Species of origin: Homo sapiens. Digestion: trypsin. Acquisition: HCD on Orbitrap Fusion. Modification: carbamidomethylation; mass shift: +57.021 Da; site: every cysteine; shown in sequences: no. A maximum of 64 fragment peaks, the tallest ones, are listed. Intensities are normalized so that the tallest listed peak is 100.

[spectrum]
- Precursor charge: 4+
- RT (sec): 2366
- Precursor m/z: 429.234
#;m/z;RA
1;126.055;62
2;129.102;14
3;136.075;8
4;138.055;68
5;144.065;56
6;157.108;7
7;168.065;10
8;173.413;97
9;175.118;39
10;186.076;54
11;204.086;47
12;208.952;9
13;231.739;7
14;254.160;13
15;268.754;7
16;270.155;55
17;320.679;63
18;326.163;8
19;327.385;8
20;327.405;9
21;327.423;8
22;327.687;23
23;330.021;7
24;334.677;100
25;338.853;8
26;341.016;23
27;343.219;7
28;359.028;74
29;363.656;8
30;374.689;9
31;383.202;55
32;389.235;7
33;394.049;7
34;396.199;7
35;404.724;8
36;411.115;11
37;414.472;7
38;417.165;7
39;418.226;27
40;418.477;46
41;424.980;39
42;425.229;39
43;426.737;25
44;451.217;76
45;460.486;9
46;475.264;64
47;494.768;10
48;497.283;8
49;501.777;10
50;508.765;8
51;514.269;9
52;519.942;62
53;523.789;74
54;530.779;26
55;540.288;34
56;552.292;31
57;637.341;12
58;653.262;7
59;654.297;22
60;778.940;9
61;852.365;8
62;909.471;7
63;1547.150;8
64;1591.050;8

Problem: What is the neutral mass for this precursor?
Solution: 1712.907 Da [(m/z − 1.00728) × 4].

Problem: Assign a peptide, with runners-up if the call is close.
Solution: RPEREPPPTPPRER
ID confidence: 0.99

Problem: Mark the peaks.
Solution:
175.118: y_1 +R
327.687: y_5++
426.737: y_7++ +PT
475.264: y_8++ +P
523.789: y_9++ +P
519.942: y_13+++
254.160: b_2 +RP
383.202: b_3 +E
270.155: b_4++ +R
334.677: b_5++ +E
530.779: b_9++
157.108: y_1-H2O
540.288: y_4-NH3
637.341: y_5-NH3
418.226: y_7-NH3++
326.163: b_5-NH3++
374.689: b_6-NH3++
424.980: p-NH3++++
425.229: p-NH3++++ iso1

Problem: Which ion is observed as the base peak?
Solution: Peak m/z 334.677 -> b_5++: the first 5 residues (RPERE), charge 2+.

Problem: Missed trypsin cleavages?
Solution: The sequence shows 2: after R4 and R12.

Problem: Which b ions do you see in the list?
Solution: b2, b3, b4, b5 and b9.

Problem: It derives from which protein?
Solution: Protein HEG homolog 1 (HEG1, Q9ULI3), residues 59 to 72.